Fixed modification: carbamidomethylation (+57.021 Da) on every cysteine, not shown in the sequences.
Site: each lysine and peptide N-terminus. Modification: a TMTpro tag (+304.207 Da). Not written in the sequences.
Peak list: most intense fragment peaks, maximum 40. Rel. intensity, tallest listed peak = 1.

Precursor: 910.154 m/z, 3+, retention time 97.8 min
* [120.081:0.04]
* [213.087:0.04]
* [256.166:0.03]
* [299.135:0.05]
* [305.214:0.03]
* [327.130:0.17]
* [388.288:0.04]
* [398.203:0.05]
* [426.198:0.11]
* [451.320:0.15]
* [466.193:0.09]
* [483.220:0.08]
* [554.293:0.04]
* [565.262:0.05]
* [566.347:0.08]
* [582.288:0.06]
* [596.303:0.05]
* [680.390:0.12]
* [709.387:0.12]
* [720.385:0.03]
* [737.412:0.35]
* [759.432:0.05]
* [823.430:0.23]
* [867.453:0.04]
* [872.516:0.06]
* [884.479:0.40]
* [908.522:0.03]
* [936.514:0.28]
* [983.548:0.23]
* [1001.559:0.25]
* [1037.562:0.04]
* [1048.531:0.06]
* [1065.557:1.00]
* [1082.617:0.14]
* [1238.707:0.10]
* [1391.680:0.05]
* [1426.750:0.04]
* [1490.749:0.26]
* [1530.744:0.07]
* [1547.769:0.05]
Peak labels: 451.320 y1 +K, 566.347 y2 +D, 680.390 y3 +N, 737.412 y4 +G, 884.479 y5 +F, 983.548 y6 +V, 1082.617 y7 +V, 1238.707 y9 +GV, 596.303 b3 +GM(ox)S, 709.387 b4 +L, 823.430 b5 +N, 936.514 b6 +L, 1065.557 b7 +E, 1391.680 b10 +PDN, 1490.749 b11 +V, 1547.769 b12 +G, 720.385 y4-NH3, 867.453 y5-NH3, 759.432 b5-CH4SO, 872.516 b6-CH4SO, 1001.559 b7-CH4SO, 1048.531 b7-NH3, 1426.750 b11-CH4SO, 1530.744 b12-NH3, 908.522 a6, 1037.562 a7, 213.087 internal PD, 256.166 internal VGV, 327.130 internal PDN, 426.198 internal PDNV, 483.220 internal PDNVG, 582.288 internal PDNVGV, 120.081 imm F, 305.214 intact tag
Putative IDs:
1) GM(ox)SLNLEPDNVGVVVFGNDK [0.99]
PTMs: oxidation on M2; Chemical formula: C107[13C]14H196N26[15N]4O38S; Matched intensity: 94%; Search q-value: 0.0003

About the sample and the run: The analysed material came from Rattus norvegicus. Experimental condition: material: hippocampus; time: young adult (8 weeks old at start); tmt mix: ethanol gavage and water gavage rats; fraction: 4. Proteins were proteolysed with trypsin. The instrument was Q Exactive HF.